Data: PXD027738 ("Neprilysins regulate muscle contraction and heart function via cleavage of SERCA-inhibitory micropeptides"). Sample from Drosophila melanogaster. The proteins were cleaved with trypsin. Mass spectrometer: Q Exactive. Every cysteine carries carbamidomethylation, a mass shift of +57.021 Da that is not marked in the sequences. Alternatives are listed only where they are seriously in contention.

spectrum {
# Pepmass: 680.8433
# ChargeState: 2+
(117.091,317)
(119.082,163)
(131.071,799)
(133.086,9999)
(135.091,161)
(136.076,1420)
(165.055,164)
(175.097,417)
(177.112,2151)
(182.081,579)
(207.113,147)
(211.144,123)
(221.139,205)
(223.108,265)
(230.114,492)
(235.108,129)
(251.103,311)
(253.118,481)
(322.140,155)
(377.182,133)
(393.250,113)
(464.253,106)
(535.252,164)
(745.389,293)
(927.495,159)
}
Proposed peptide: TQFASPLISYAY - very high
Mods: none; Elemental formula: C65H93N13O19; Theoretical neutral mass: 1359.6711 Da; Bonds covered: 6 of 11; From protein: RE04513p (Ccp84Ag, Q8MRD2); Neutral mass: 1359.672 Da
Marked peaks: 136.076 = imm Y, 182.081 = y1, 230.114 = b2, 235.108 = y2-H2O, 253.118 = y2, 377.182 = b3, 535.252 = b5, 745.389 = b7, 927.495 = b9-H2O